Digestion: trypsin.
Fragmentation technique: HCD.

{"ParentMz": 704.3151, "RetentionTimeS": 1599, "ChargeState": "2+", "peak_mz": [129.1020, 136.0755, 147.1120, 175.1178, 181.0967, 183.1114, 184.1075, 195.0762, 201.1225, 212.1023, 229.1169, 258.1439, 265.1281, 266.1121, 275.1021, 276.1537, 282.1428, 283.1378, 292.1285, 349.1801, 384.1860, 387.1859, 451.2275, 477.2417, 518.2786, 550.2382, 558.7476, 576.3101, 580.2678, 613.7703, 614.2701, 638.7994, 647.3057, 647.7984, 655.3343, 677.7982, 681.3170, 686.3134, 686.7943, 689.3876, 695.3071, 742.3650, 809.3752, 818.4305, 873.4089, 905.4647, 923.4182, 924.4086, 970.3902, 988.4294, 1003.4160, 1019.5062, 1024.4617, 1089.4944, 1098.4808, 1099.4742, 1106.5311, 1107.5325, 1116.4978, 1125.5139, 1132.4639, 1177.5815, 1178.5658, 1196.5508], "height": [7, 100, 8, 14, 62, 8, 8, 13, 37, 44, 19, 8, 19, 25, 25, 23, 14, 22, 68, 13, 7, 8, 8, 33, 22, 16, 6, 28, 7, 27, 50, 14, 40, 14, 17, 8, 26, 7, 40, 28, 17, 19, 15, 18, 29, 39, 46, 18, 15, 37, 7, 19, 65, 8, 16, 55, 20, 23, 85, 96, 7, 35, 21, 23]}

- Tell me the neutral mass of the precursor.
  With 1.00728 as the proton mass, (m/z − 1.00728) × 2 = 1406.616 Da.

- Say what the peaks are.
  136.0755 [immonium Y] | 1116.4978 [y9] | 292.1285 [b2] | 1099.4742 [y9-NH3] | 614.2701 [y10-NH3²⁺] | 988.4294 [y8] | 873.4089 [y7] | 613.7703 [y10-H2O²⁺] | 275.1021 [b2-NH3] | 276.1537 [y2] | 518.2786 [y4] | 742.3650 [y6] | 695.3071 [prec-H2O²⁺] | 655.3343 [y5] | 1098.4808 [y9-H2O] | 550.2382 [y9-NH3²⁺] | 258.1439 [y2-H2O] | 387.1859 [y3-H2O] | 147.1120 [y1] | 129.1020 [y1-H2O] | 1003.4160 [b8] | 1132.4639 [b9] | 558.7476 [y9²⁺]

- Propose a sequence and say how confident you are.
  YQQN(+0.98)MSHLEEK
Confidence: 99%

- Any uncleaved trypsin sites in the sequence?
  Missed sites: 0.

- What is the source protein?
  Multimerin-1 (MMRN1, Q13201), residues 837 to 847.

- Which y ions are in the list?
  y1, y2, y4, y5, y6, y7, y8 and y9.

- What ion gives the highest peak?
  The signal at m/z 136.0755 corresponds to immonium Y, namely the immonium ion of tyrosine.